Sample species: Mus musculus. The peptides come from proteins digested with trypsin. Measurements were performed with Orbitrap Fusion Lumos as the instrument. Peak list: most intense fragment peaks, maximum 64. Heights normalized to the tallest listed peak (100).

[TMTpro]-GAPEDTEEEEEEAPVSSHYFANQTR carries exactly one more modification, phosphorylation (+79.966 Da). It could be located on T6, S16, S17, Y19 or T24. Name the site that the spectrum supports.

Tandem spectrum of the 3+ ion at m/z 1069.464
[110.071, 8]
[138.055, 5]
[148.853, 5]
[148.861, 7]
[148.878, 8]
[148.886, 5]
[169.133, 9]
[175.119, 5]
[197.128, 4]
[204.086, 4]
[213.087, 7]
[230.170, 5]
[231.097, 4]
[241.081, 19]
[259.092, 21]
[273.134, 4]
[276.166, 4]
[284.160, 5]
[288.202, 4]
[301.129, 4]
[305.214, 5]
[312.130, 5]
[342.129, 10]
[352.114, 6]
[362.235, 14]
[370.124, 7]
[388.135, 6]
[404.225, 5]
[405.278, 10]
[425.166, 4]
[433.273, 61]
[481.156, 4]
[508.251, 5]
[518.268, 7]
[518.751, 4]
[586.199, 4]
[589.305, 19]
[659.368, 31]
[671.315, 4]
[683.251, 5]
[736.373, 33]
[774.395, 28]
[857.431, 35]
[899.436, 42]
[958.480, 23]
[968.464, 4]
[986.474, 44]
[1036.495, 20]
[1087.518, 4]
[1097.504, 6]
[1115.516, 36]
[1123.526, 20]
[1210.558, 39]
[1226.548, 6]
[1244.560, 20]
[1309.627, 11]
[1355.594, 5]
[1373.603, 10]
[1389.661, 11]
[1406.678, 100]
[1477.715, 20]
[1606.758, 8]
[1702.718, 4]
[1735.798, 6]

It is on T6, making the peptide [TMTpro]-GAPEDT[Phospho]EEEEEEAPVSSHYFANQTR. Fits T6, not S16: y10+ at 1210.558, y12+ at 1406.678 and y13+ at 1477.715. Ion(s) y10+ at 1210.558, y12+ at 1406.678 and y13+ at 1477.715: match for T6, no match for S17. Supporting ion data: y7+ at 899.436, y10+ at 1210.558 and y12+ at 1406.678. Fit: T6, not Y19.

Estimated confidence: confident, 99%
Peak identities:
110.07 → imm. H
169.13 → internal PV-CO
175.12 → y1+
197.13 → internal PV
231.10 → internal EE-CO
241.08 → internal EE-H2O
259.09 → internal EE
273.13 → internal HY-CO
276.17 → y2+
284.16 → internal PVS
301.13 → internal HY
305.21 → tag ion
312.13 → internal SSH
342.13 → internal PED
362.24 → b1+
370.12 → internal EEE-H2O
388.14 → internal EEE
404.23 → y3+
405.28 → a2+
433.27 → b2+
508.25 → internal PVSSH
518.27 → y4+
518.75 → y8++
589.31 → y5+
659.37 → b4+
671.32 → internal PVSSHY
736.37 → y6+
774.40 → b5+
857.43 → b6-H3PO4+
899.44 → y7+
986.47 → b7-H3PO4+
1036.50 → y8+
1115.52 → b8-H3PO4+
1123.53 → y9+
1210.56 → y10+
1244.56 → b9-H3PO4+
1309.63 → y11+
1373.60 → b10-H3PO4+
1389.66 → y12-NH3+
1406.68 → y12+
1477.72 → y13+
1606.76 → y14+
1702.72 → b13-H3PO4+
1735.80 → y15+